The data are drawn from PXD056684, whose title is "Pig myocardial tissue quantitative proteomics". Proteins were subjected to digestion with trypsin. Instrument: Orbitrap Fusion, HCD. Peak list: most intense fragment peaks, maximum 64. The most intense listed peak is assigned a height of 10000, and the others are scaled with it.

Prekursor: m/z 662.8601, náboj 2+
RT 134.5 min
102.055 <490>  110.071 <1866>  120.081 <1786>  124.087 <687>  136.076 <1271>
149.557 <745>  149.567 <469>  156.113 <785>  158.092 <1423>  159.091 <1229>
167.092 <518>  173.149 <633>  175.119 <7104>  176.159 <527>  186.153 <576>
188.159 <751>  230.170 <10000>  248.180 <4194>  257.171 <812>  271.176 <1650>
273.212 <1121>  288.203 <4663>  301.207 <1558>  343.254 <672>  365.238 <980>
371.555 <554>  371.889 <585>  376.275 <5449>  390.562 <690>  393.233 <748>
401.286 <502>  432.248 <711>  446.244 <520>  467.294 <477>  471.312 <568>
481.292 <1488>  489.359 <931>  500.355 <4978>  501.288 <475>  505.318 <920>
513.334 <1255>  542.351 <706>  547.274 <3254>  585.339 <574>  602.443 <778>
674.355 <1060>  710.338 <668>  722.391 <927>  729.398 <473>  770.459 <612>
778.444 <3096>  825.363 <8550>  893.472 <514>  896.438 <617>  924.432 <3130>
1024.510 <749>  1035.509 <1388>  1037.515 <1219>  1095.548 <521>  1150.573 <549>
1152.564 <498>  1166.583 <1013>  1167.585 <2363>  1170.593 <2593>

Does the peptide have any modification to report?
Yes, specifically a TMT 6/10/11-plex tag on the N-terminus.

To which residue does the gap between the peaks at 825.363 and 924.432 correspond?
The step is 99.069; valine (V) has residue mass 99.068 and matches it.

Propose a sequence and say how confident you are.
1. (tmt)-AMDYDVLLR (very strong)

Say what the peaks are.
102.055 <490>[n/a]  110.071 <1866>[n/a]  120.081 <1786>[n/a]  124.087 <687>[n/a]  136.076 <1271>[immonium Y]
149.557 <745>[n/a]  149.567 <469>[n/a]  156.113 <785>[n/a]  158.092 <1423>[y1-17]  159.091 <1229>[n/a]
167.092 <518>[n/a]  173.149 <633>[n/a]  175.119 <7104>[y1]  176.159 <527>[n/a]  186.153 <576>[n/a]
188.159 <751>[n/a]  230.170 <10000>[intact tag]  248.180 <4194>[n/a]  257.171 <812>[n/a]  271.176 <1650>[y2-17]
273.212 <1121>[a1]  288.203 <4663>[y2]  301.207 <1558>[b1]  343.254 <672>[n/a]  365.238 <980>[n/a]
371.555 <554>[n/a]  371.889 <585>[n/a]  376.275 <5449>[n/a]  390.562 <690>[n/a]  393.233 <748>[n/a]
401.286 <502>[y3]  432.248 <711>[b2]  446.244 <520>[n/a]  467.294 <477>[n/a]  471.312 <568>[n/a]
481.292 <1488>[n/a]  489.359 <931>[n/a]  500.355 <4978>[y4]  501.288 <475>[n/a]  505.318 <920>[n/a]
513.334 <1255>[n/a]  542.351 <706>[n/a]  547.274 <3254>[b3]  585.339 <574>[n/a]  602.443 <778>[n/a]
674.355 <1060>[n/a]  710.338 <668>[b4]  722.391 <927>[n/a]  729.398 <473>[n/a]  770.459 <612>[n/a]
778.444 <3096>[y6]  825.363 <8550>[b5]  893.472 <514>[y7]  896.438 <617>[a6]  924.432 <3130>[b6]
1024.510 <749>[y8]  1035.509 <1388>[n/a]  1037.515 <1219>[b7]  1095.548 <521>[n/a]  1150.573 <549>[n/a]
1152.564 <498>[n/a]  1166.583 <1013>[n/a]  1167.585 <2363>[n/a]  1170.593 <2593>[n/a]

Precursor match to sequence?
That is an error of -0.2 ppm, since the calculated m/z is 662.8603.

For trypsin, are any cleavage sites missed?
Missed cleavages: none.